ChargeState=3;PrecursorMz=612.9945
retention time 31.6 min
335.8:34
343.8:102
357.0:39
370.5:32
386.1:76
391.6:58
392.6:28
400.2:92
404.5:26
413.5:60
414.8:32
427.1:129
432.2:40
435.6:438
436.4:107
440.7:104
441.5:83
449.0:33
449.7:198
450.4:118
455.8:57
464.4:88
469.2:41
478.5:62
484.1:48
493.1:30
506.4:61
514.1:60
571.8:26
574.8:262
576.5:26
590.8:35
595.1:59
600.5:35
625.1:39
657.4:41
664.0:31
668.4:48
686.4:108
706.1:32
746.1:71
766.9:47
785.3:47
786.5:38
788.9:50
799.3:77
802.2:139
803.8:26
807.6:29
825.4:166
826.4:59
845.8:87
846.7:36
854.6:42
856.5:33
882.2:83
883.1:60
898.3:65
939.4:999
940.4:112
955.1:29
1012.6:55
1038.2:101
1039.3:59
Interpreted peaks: 657.4 = y5, 825.4 = y7 +PA, 939.4 = y9 +GG, 574.8 = y16 3+, 386.1 = b3 +DRN, 514.1 = b4 +K, 343.8 = b6 2+ +GD, 799.3 = b7 +L, 400.2 = b7 2+, 898.3 = b8 +V, 449.7 = b8 2+, 590.8 = b12 2+, 802.2 = b15 2+ +FYL, 845.8 = b16 2+ +S, 440.7 = b8-H2O 2+, 826.4 = y7 iso1, 940.4 = y9 iso1
Sequences that fit: {"DRNKGDLVGGPAFYLSK": 0.99}
Theoretical neutral mass: 1835.9530 Da
Error: +4.7 ppm
Matched intensity: 48%
From protein: AGCS family alanine or glycine:cation symporter (C8U37_104116, A0A2T5INT9)
Position in protein: 128-144
Precursor neutral mass: 1835.962 Da

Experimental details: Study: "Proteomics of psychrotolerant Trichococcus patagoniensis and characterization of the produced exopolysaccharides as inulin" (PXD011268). This one is from Trichococcus patagoniensis. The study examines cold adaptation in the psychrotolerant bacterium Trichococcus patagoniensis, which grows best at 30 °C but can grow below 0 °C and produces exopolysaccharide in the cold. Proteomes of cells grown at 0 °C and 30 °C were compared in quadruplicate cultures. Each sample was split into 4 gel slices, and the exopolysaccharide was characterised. Conditions of this sample: strain: DSM 18806T; material: cells; treatment: growth at 30 °C; extract: French press lysate, in-gel tryptic digest; fraction: gel slice c. The digest was prepared with trypsin. Instrument: LTQ Orbitrap; fragmentation: CID. Fragment masses are of low resolution, good to about 0.5 m/z.